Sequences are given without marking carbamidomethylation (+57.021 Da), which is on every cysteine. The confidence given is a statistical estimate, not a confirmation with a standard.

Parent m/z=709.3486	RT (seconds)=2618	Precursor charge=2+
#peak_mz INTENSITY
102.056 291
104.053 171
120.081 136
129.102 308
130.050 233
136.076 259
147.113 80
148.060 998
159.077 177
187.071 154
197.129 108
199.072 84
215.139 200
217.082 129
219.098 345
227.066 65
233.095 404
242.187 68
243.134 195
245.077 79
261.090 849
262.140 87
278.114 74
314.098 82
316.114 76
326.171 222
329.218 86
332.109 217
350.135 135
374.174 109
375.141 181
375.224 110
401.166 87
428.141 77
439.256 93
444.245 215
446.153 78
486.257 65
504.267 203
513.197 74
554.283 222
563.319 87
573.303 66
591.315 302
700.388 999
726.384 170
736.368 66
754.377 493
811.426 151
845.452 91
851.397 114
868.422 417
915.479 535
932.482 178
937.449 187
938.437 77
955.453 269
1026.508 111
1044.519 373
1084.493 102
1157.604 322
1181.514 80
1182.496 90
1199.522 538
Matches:
#1 MEIESQPVELDK: almost certain
Modifications: none | Cleavages seen: 8 of 11 | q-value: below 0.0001 | Source protein: Chaperone protein ClpB (clpB, A0AAE6ITN5)
Annotation:
700.388 y6
261.090 b2
915.479 y8
233.095 a2
1044.519 y9
1157.604 y10
129.102 y1-H2O
102.056 imm(E)
554.283 internal PVELD
326.171 internal PVE
504.267 y4
104.053 imm(M)
811.426 y7-NH3
1026.508 y9-H2O
375.224 y3
374.174 b3
439.256 internal PVEL
262.140 y2
147.113 y1
486.257 y4-H2O
Another precursor seems to contribute: KLSDFYNSEDAE (2+), giving y1 148.060, y2 219.098, b2 242.187, b3 329.218, b4 444.245, b5 591.315, b6 754.377, b7 868.422, b8 955.453, b9 1084.493, b10 1199.522

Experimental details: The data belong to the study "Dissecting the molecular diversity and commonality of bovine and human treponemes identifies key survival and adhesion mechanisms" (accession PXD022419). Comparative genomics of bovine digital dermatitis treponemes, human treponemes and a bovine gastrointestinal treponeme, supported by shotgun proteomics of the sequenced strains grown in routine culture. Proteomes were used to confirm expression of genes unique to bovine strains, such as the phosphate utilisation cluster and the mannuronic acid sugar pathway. Sample conditions: organism: Treponema phagedenis; material: cell pellet. Proteolysis was carried out with trypsin. Acquired on Q Exactive.